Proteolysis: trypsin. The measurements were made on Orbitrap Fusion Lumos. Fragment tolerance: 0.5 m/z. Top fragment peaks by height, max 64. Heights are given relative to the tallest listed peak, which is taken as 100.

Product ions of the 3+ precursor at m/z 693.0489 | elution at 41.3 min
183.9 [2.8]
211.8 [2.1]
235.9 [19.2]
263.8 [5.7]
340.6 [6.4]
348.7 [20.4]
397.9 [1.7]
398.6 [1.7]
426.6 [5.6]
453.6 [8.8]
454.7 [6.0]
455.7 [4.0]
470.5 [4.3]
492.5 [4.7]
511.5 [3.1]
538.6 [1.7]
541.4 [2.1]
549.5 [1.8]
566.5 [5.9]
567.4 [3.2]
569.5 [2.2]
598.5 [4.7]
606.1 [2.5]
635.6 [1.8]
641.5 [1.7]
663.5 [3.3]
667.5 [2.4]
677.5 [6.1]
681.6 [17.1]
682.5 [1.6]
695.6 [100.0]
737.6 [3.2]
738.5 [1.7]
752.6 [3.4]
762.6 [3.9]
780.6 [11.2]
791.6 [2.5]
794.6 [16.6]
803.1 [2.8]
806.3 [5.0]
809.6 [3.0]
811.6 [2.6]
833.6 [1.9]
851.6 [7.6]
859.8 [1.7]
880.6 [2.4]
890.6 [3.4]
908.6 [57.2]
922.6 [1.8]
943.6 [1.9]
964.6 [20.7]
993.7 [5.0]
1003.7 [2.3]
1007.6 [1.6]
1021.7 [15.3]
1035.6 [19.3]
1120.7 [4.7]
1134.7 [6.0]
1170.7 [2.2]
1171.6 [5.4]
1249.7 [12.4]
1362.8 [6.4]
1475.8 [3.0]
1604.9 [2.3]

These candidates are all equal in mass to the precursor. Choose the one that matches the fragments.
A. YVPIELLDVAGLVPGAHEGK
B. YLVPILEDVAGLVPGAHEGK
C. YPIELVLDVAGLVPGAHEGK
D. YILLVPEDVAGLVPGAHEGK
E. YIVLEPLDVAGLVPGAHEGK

Selected: A, YVPIELLDVAGLVPGAHEGK.

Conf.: near certain, 99%
Peak labels: 235.9: y4^2+, 541.4: y5, 598.5: y6, 695.6: y7, 794.6: y8, 964.6: y10, 1035.6: y11, 1134.7: y12, 1249.7: y13, 1362.8: y14, 1475.8: y15, 1604.9: y16, 803.1: y16^2+, 943.6: b8, 1170.7: b11, 890.6: y9-NH3